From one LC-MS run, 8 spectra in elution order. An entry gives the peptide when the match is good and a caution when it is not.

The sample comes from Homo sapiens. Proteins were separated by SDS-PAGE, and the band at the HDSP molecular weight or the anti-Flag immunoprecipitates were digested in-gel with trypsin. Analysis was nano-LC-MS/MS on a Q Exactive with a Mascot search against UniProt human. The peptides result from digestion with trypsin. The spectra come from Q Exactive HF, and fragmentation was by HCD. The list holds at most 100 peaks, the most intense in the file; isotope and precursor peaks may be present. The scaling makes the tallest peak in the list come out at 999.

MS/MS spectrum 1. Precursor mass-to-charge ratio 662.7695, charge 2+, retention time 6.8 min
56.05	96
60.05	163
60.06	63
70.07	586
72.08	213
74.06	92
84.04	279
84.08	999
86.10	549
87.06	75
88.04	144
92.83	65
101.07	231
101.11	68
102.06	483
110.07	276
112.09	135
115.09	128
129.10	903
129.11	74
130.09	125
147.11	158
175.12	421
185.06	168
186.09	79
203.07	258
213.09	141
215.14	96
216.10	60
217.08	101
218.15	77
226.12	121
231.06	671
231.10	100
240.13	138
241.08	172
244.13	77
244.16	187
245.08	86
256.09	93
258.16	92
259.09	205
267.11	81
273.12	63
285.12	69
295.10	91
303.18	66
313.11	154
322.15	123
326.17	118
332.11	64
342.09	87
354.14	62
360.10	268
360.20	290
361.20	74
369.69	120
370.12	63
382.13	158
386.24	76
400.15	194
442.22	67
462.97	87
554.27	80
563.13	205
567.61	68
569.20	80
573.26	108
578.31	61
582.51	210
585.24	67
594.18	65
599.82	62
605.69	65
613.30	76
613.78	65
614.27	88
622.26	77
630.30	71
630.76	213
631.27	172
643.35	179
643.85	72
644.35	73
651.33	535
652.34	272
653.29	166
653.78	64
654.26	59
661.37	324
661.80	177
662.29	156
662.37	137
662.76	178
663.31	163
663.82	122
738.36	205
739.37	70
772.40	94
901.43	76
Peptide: DDEEEEQKM(+15.99)R
Match confidence: 90%
Protein match: Beta-catenin-like protein 1 (CTNNBL1, Q8WYA6)
Protein's organism: Homo sapiens
Order not fixed by the main ion series: Q7-K8
Ion assignments:
mz,ion
84.08,K-NH3 immonium
231.06,b2
102.06,E immonium
175.12,y1
84.04,E-H2O immonium
360.10,b3
203.07,a2
101.07,Q immonium
643.35,y5-CH4SO
88.04,a1
112.09,R-NH3 immonium
322.15,y2
772.40,y6-CH4SO
258.16,y2-CH4SO
342.09,b3-H2O
901.43,y7-CH4SO
129.11,R immonium
644.35,y5-CH4SO isotope
101.11,K immonium
332.11,a3
578.31,y4
654.26,precursor-NH3²⁺

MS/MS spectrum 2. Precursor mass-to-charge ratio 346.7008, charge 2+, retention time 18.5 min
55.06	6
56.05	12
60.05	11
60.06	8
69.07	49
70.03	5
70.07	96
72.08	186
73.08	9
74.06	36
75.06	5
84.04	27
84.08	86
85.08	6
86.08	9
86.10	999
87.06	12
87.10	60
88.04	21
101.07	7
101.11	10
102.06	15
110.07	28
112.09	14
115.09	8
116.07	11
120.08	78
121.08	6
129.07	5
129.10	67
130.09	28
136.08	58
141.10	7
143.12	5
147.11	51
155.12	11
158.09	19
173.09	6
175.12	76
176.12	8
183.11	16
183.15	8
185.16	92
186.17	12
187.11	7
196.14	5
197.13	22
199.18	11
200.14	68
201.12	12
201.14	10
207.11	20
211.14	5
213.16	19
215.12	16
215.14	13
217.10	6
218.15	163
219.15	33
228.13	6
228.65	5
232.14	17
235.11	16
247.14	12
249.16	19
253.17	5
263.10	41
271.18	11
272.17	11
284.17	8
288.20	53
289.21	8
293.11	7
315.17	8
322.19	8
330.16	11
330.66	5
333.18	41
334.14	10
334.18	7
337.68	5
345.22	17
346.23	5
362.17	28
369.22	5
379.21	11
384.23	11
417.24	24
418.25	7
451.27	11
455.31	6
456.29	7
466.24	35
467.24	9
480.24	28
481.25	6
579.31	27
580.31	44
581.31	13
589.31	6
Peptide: KASSTAK
Match confidence: 75%
Ion assignments:
mz,ion
218.15,y2
84.08,K-NH3 immonium
200.14,b2
129.10,y1-H2O
147.11,y1
74.06,T immonium
219.15,y2 isotope
130.09,y1-NH3
183.11,b2-NH3
201.12,y2-NH3
60.05,S immonium
201.14,b2 isotope
101.11,a1
85.08,K-NH3 immonium isotope

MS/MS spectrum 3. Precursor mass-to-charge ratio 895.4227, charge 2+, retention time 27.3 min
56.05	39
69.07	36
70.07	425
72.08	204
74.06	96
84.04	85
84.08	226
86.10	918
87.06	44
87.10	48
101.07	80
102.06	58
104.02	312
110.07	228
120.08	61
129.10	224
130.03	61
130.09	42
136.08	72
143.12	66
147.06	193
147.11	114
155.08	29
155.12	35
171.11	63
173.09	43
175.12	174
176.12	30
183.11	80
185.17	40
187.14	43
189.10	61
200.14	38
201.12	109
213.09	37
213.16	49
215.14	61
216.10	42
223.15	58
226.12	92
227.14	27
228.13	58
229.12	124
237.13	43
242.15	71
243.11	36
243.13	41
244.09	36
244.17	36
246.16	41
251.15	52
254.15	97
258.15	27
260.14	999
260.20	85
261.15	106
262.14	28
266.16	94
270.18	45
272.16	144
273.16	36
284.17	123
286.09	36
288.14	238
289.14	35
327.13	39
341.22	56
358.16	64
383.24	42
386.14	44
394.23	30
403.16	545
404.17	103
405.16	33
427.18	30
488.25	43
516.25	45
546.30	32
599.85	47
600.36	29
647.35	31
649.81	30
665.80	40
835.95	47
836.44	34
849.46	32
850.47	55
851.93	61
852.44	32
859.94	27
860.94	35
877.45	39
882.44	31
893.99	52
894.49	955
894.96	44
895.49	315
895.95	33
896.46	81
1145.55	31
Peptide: C(+71.04)IDLEPDNATTYVHK
Match confidence: 99%
Protein match: Mitochondrial import receptor subunit TOM70 (TOMM70, O94826)
Protein's organism: Homo sapiens
Order not fixed by the main ion series: C1-I2, P6-T10
Ion assignments:
mz,ion
260.14,a2
86.10,L/I immonium
403.16,b3
70.07,P immonium
288.14,b2
110.07,H immonium
84.08,K-NH3 immonium
129.10,y1-H2O
72.08,V immonium
147.06,a1
229.12,ID internal
284.17,y2
147.11,y1
201.12,ID-CO internal
261.15,a2 isotope
404.17,b3 isotope
74.06,T immonium
266.16,y2-H2O
84.04,E-H2O immonium
136.08,Y immonium
358.16,DLE internal
215.14,LE-CO internal
102.06,E immonium
87.10,L/I immonium isotope
516.25,b4
87.06,N immonium
237.13,VH internal
488.25,a4
173.09,AT internal
383.24,y3
130.09,y1-NH3
243.13,LE internal
327.13,PDN internal
213.09,PD internal
289.14,b2 isotope
546.30,y4
1145.55,y10
647.35,y5
155.08,AT-H2O internal

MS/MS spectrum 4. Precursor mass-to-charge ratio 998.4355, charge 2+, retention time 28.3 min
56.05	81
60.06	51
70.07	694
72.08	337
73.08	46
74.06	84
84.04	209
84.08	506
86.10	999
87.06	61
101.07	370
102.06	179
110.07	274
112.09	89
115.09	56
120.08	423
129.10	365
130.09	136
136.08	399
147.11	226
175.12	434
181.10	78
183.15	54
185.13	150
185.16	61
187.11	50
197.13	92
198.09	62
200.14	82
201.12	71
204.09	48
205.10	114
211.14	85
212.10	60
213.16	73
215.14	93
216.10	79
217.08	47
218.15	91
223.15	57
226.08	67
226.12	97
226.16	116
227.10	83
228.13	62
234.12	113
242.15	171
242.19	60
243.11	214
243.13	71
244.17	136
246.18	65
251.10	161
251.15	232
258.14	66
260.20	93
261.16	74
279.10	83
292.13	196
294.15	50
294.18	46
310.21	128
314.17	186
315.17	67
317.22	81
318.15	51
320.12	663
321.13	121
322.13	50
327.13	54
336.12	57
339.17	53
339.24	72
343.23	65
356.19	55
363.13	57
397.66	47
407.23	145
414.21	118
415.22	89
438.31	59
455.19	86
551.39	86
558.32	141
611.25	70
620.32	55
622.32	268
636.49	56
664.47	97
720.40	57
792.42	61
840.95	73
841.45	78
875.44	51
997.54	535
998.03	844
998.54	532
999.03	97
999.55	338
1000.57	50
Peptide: FGDYQC(+71.04)NSAM(+15.99)GISQM(+15.99)LK
Match confidence: 99%
Protein match: Arginine--tRNA ligase, cytoplasmic (RARS1, P54136)
Protein's organism: Homo sapiens
Order not fixed by the main ion series: F1-G2, Y4-Q5, C6-I12, S13-Q14
Ion assignments:
mz,ion
86.10,L/I immonium
320.12,b3
84.08,K-NH3 immonium
120.08,F immonium
136.08,Y immonium
101.07,Q immonium
129.10,y1-H2O
622.32,y5
147.11,y1
84.04,Q-NH3 immonium
292.13,a3
407.23,y3
558.32,y5-CH4SO
130.09,y1-NH3
321.13,b3 isotope
205.10,b2
260.20,y2
611.25,b5
258.14,GIS internal
343.23,y3-CH4SO
87.06,N immonium
242.19,y2-H2O
363.13,SQM(+15.99) internal
336.12,GDY internal
318.15,M(+15.99)GI internal

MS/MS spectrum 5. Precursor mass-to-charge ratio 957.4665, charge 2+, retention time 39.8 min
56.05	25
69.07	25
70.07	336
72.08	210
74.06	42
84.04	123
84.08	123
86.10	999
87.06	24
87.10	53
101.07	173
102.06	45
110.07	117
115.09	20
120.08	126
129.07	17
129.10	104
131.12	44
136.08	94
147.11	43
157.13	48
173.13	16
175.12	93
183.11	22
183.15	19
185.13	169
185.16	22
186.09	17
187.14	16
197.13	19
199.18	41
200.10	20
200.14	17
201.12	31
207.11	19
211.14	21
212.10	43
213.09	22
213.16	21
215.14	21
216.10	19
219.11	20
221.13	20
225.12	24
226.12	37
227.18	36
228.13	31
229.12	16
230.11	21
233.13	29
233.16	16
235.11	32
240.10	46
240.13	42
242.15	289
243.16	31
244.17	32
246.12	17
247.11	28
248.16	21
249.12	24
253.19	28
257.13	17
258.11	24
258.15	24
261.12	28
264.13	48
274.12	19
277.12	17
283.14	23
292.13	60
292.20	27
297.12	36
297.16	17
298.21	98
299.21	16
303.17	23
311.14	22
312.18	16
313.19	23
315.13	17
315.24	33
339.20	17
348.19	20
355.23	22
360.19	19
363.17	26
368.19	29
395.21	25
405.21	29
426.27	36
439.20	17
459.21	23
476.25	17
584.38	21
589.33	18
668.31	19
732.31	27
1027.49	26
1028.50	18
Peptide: ALIQYFSPYVSADM(+15.99)HR
Match confidence: 99%
Protein match: COP9 signalosome complex subunit 1 (GPS1, Q13098)
Protein's organism: Homo sapiens
Order not fixed by the main ion series: A1-L2, F6-V10, S11-D13
Ion assignments:
mz,ion
86.10,L/I immonium
70.07,P immonium
242.15,IQ internal
72.08,V immonium
101.07,Q immonium
185.13,b2
120.08,F immonium
84.04,Q-NH3 immonium
110.07,H immonium
298.21,b3
136.08,Y immonium
175.12,y1
292.13,QY internal
87.10,L/I immonium isotope
264.13,QY-CO internal
157.13,a2
240.13,VSA-H2O internal
199.18,LI-CO internal
227.18,LI internal
426.27,b4
235.11,FS internal
243.16,IQ internal isotope
405.21,IQY internal
233.13,PY-CO internal
261.12,PY internal
732.31,y6
1027.49,y9-CH4SO
395.21,y3-CH4SO
258.15,VSA internal
459.21,y3
283.14,YF-CO internal
311.14,YF internal
355.23,LIQ internal
360.19,PYV internal
207.11,FS-CO internal
668.31,y6-CH4SO
589.33,b5
1028.50,y9-CH4SO isotope
439.20,QYF internal
312.18,y2
299.21,b3 isotope

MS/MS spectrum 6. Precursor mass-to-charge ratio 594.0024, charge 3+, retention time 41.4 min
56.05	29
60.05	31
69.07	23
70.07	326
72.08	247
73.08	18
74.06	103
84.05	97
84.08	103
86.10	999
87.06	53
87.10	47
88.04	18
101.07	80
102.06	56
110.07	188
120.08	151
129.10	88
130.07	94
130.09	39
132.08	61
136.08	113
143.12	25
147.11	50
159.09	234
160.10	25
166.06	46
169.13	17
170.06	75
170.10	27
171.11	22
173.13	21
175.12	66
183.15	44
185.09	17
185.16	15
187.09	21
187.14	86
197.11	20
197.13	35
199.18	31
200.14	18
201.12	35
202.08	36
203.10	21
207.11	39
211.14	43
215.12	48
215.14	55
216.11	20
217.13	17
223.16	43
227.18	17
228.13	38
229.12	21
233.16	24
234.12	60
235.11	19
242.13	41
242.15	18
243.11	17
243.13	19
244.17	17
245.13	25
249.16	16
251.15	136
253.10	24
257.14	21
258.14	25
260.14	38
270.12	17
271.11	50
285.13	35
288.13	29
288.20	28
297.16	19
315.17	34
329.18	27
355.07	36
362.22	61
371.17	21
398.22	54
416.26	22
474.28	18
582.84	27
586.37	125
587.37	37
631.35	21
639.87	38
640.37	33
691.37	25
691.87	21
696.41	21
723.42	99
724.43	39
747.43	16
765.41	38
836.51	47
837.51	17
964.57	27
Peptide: WTTLNSLQLHGLQLR
Match confidence: 99%
Protein match: RNA cytosine C(5)-methyltransferase NSUN2 (NSUN2, Q08J23)
Protein's organism: Homo sapiens
Order not fixed by the main ion series: W1-T2, S6-L7, G11-L12
Ion assignments:
mz,ion
86.10,L/I immonium
159.09,W immonium
110.07,H immonium
586.37,y5
74.06,T immonium
723.42,y6
84.05,Q-NH3 immonium
101.07,Q immonium
175.12,y1
362.22,y6²⁺
87.06,N immonium
836.51,y7
87.10,L/I immonium isotope
724.43,y6 isotope
260.14,a2
639.87,y11²⁺
587.37,y5 isotope
315.17,LNS internal
640.37,y11²⁺ isotope
60.05,S immonium
288.13,b2
288.20,y2
329.18,TLN internal
582.84,y10²⁺
964.57,y8
160.10,W immonium isotope
416.26,y3
371.17,b3-H2O
631.35,y11-NH3²⁺
696.41,y12²⁺
297.16,LNS-H2O internal
474.28,y8-NH3²⁺
837.51,y7 isotope
270.12,b2-H2O

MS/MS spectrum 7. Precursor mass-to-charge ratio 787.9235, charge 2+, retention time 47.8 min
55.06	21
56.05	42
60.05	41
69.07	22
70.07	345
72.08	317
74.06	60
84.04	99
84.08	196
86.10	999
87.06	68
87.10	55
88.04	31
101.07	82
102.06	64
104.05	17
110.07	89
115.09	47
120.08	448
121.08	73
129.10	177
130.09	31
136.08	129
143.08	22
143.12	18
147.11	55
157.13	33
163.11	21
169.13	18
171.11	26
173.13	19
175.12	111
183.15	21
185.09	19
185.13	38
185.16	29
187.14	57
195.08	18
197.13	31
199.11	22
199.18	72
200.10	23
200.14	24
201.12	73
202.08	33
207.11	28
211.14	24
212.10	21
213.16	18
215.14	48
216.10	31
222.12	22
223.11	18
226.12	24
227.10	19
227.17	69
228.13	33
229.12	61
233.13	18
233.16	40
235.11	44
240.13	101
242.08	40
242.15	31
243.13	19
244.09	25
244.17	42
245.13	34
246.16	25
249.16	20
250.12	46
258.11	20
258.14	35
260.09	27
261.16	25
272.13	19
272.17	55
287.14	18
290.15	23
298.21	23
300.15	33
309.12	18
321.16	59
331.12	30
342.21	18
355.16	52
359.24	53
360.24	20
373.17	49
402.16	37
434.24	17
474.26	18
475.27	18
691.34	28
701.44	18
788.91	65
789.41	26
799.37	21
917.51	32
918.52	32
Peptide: EKDILTAIAADLC(+71.04)K
Match confidence: 90%
Protein match: Aldehyde dehydrogenase family 3 member A2 (ALDH3A2, P51648)
Protein's organism: Homo sapiens
Order not fixed by the main ion series: E1-K2, I4-I8, A9-D11
Ion assignments:
mz,ion
86.10,L/I immonium
84.08,K-NH3 immonium
129.10,y1-H2O
240.13,b2-H2O
84.04,E-H2O immonium
102.06,a1
74.06,T immonium
321.16,y2
87.10,L/I immonium isotope
147.11,y1
355.16,b3-H2O
373.17,b3
258.14,b2
300.15,ADL internal
88.04,D immonium
130.09,y1-NH3
691.34,y6
258.11,AAD internal
434.24,y3

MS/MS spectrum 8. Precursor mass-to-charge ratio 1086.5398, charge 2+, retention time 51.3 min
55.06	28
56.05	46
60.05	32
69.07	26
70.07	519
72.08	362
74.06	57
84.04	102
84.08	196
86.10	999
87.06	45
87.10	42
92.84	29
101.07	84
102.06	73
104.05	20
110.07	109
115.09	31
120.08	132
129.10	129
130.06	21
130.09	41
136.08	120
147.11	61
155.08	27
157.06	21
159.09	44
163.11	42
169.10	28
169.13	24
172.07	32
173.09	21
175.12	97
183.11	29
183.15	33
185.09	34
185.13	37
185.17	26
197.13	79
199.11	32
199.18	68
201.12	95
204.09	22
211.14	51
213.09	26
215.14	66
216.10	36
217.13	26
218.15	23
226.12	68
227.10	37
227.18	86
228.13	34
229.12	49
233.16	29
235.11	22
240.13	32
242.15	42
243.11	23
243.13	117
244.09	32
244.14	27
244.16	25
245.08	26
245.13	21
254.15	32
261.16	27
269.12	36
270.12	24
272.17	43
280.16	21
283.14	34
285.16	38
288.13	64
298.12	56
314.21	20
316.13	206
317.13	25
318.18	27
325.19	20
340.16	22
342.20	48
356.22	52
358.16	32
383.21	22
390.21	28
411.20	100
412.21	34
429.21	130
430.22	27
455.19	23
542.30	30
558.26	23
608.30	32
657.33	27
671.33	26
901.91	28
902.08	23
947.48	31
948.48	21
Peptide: SNNEIILVLQHFDNC(+71.04)VDK
Match confidence: 35%
Other candidates: SNNIEILVLQHFDNC(+71.04)VDK 5%
Ion assignments, assuming the first:
mz,ion
86.10,L/I immonium
72.08,V immonium
316.13,b3
84.08,K-NH3 immonium
120.08,F immonium
129.10,y1-H2O
110.07,H immonium
84.04,E-H2O immonium
101.07,Q immonium
102.06,E immonium
288.13,a3
147.11,y1
298.12,b3-H2O
356.22,EII internal
87.06,N immonium
87.10,L/I immonium isotope
130.09,y1-NH3
60.05,a1
947.48,b16-NH3²⁺
671.33,b6
317.13,b3 isotope
558.26,b5